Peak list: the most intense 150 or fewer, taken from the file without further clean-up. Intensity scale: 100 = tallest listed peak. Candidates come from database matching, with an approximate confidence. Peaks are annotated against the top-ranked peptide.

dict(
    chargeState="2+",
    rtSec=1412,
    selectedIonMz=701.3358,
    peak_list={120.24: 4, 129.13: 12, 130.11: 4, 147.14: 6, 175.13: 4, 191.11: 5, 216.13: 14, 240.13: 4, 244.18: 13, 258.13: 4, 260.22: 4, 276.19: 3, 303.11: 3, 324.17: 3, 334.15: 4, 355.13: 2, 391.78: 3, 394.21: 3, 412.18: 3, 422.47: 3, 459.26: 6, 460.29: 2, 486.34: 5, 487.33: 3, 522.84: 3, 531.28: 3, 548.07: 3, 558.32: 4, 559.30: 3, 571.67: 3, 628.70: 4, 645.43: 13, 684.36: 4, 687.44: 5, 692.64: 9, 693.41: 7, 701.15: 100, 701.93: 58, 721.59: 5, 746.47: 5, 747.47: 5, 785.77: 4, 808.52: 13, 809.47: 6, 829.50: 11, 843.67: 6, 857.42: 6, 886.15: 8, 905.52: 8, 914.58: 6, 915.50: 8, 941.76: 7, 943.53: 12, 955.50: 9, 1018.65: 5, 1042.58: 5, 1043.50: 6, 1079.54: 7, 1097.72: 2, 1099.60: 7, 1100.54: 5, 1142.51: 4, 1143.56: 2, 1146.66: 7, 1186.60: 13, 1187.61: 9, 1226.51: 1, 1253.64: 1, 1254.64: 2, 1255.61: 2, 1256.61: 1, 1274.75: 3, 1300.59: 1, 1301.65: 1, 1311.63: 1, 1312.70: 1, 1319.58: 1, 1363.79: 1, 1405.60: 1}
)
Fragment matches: 147.14 = y1+, 244.18 = y2+, 459.26 = y4+, 558.32 = y5+, 645.43 = y6+, 808.52 = y7+, 955.50 = y8+, 1042.58 = y9+, 1099.60 = y10+, 1186.60 = y11+, 1300.59 = y12+, 216.13 = b2+, 303.11 = b3+, 943.53 = b9+, 1255.61 = b12+, 129.13 = y1-H2O+, 355.13 = y3-NH3+, 692.64 = prec-H2O++, 120.24 = Imm-F, 460.29 = y4+ 13C, 809.47 = y7+ 13C, 1100.54 = y10+ 13C, 1187.61 = y11+ 13C, 1256.61 = b12+ 13C
Interpretation: TNSGSFYSVSQPK
Confidence: firm, 99%
Mods: none
Calculated mass: 1400.6572 Da
Explained intensity: 32%
Bonds covered: 11 of 12
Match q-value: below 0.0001
From protein: Treslin (Ticrr, Q8BQ33)
Taxon: Mus musculus
Stretches of unproven order: S10-Q11

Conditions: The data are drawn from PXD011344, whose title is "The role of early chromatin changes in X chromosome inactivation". The biological source of the sample is Mus musculus. The sample: strain: TX1072 female embryonic stem cell line or derived clone; material: embryonic stem cell nuclear extract; extract: anti-FLAG immunoprecipitation, on-bead digest. Protease used: trypsin. The instrument in this experiment was Orbitrap Fusion; ions were fragmented by HCD. Fragment m/z values are accurate only to about 0.5.